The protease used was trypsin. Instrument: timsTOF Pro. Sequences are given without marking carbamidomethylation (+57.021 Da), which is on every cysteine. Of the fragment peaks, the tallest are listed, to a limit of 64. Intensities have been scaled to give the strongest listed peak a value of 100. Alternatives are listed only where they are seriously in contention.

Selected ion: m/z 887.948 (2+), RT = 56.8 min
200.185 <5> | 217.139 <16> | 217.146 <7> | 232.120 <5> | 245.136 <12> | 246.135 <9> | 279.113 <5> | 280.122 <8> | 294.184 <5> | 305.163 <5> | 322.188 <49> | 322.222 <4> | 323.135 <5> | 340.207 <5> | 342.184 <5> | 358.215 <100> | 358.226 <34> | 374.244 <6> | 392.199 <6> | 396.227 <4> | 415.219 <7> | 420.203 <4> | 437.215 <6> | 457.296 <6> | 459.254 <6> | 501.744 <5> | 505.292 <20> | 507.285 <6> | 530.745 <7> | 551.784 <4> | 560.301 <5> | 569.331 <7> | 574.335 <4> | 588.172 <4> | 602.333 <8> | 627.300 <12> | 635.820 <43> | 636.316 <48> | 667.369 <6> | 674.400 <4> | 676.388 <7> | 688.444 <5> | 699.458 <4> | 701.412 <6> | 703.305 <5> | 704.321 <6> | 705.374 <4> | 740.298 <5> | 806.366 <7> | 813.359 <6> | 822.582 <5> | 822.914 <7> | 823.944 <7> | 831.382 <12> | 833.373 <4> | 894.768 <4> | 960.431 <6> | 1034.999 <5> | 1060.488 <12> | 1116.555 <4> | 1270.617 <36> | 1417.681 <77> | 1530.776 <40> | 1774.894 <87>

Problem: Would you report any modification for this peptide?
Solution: Modifications to report: none.

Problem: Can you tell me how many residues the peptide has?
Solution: Residue count: 14.

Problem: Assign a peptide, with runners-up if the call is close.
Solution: MLLFPLTQQHEDFR
Conf.: confident
Close rivals: nothing close

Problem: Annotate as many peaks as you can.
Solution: 322.188 is y2 +FR, 437.215 is y3 +D, 703.305 is y5 +HE, 831.382 is y6 +Q, 1060.488 is y8 +TQ, 530.745 is y8^2, 1270.617 is y10 +PL, 635.820 is y10^2, 1417.681 is y11 +F, 1530.776 is y12 +L, 245.136 is b2 +ML, 358.215 is b3 +L, 505.292 is b4 +F, 602.333 is b5 +P, 305.163 is y2-NH3, 813.359 is y6-H2O, 627.300 is y10-NH3^2, 340.207 is b3-H2O, 217.139 is a2, 1774.894 is precursor, 374.244 is int. LLF, 705.374 is int. PLTQQH, 636.316 is y10^2 13C